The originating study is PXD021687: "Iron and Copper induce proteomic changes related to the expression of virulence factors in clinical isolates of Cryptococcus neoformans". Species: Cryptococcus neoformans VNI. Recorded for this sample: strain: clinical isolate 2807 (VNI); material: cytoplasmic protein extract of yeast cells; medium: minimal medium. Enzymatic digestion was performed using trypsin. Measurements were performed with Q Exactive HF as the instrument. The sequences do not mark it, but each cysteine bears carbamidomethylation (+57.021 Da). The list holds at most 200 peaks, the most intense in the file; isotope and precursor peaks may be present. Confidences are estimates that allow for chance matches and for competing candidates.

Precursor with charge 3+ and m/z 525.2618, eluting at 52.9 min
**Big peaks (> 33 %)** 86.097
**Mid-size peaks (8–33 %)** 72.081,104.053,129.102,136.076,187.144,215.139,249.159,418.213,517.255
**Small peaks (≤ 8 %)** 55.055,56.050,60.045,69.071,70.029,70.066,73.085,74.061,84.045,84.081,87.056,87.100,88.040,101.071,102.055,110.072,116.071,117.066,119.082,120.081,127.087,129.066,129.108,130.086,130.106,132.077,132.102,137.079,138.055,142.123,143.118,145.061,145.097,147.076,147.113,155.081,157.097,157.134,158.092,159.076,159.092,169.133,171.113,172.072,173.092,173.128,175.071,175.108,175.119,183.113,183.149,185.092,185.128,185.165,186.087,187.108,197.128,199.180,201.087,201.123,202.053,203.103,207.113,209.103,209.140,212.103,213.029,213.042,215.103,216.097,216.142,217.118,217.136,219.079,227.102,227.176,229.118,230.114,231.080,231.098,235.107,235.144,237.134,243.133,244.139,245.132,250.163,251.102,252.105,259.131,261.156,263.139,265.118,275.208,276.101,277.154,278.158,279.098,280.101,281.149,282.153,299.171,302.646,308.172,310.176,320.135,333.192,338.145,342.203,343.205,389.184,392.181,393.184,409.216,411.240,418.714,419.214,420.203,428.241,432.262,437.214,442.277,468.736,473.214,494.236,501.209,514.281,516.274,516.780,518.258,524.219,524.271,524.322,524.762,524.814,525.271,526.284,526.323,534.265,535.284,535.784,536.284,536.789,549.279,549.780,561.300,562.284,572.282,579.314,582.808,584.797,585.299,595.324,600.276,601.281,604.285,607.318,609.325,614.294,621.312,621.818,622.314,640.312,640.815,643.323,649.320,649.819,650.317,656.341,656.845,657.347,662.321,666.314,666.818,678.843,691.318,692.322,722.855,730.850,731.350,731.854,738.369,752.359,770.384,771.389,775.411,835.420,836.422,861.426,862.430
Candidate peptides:
* IYEAHVGISSPNMR [0.90]
Mods: none
Elemental formula: C68H108N20O21S
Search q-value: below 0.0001
Measured neutral mass: 1572.764 Da
Stretches of unproven order: N12-M13
Matched peaks: S immonium = 60.045 | P immonium = 70.066 | V immonium = 72.081 | V immonium isotope = 73.085 | E-H2O immonium = 84.045 | L/I immonium = 86.097 | N immonium = 87.056 | L/I immonium isotope = 87.100 | E immonium = 102.055 | M immonium = 104.053 | H immonium = 110.072 | int. VG-CO = 129.102 | int. VG-CO isotope = 130.106 | Y immonium = 136.076 | Y immonium isotope = 137.079 | int. GI-CO = 143.118 | int. SS-CO = 147.076 | int. VG = 157.097 | y1-NH3 = 158.092 | int. GI = 171.113 | int. EA-CO = 173.092 | int. IS-CO = 173.128 | int. SS = 175.071 | y1 = 175.119 | int. IS-H2O = 183.113 | int. SP = 185.092 | int. EA = 201.087 | int. IS = 201.123 | int. AH = 209.103 | int. HV-CO = 209.140 | int. PN = 212.103 | int. HV = 237.134 | a2 = 249.159 | a2 isotope = 250.163 | y4 2+ = 259.131 | b2 = 277.154 | b2 isotope = 278.158 | y5 2+ = 302.646 | int. AHV = 308.172 | int. EAH-H2O = 320.135 | int. EAH = 338.145 | y3 = 420.203 | int. EAHV = 437.214 | int. YEAH = 501.209 | y4 = 517.255 | y4 isotope = 518.258 | y10 2+ = 549.279 | y10 2+ isotope = 549.780 | y11 2+ = 584.797 | y11 2+ isotope = 585.299 | y5 = 604.285 | b5 = 614.294 | y12-H2O 2+ = 640.312 | y12-H2O 2+ isotope = 640.815 | y12 2+ = 649.320 | y12 2+ isotope = 649.819 | y12 2+ 2nd isotope = 650.317 | y6 = 691.318 | y6 isotope = 692.322 | y13 2+ = 730.850 | y13 2+ isotope = 731.350 | y13 2+ 2nd isotope = 731.854 | b7 = 770.384 | b7 isotope = 771.389 | y8 = 861.426 | y8 isotope = 862.430